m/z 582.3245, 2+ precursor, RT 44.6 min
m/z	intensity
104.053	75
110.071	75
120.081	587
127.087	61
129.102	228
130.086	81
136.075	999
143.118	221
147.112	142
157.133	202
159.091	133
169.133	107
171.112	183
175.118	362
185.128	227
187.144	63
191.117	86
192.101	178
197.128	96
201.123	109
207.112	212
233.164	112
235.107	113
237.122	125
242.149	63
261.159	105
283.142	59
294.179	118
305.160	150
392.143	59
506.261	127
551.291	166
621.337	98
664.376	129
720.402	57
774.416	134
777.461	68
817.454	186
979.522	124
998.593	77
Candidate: LASDLLASAFR [99%]
PTMs: none
Formula: C52H86N14O16
Explained intensity: 31%
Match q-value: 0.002
Source protein: Uncharacterized protein (PCOR1329_LOCUS21563, A0ABN9RKE2)
Precursor neutral mass: 1162.634 Da
Assignments: 120.081 -> immonium F; 175.118 -> y1; 185.128 -> b2; 157.133 -> a2; 551.291 -> y5; 305.160 -> y2-NH3; 664.376 -> y6; 979.522 -> y9; 777.461 -> y7

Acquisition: Species of origin: Prorocentrum donghaiense. The sample: material: cells (field phytoplankton); setting: coastal sea, dinoflagellate bloom area; extract: tryptic peptides, high-pH reversed-phase fraction. Protein digestion was performed with trypsin. Fragmentation was carried out by HCD, with Q Exactive HF as the instrument.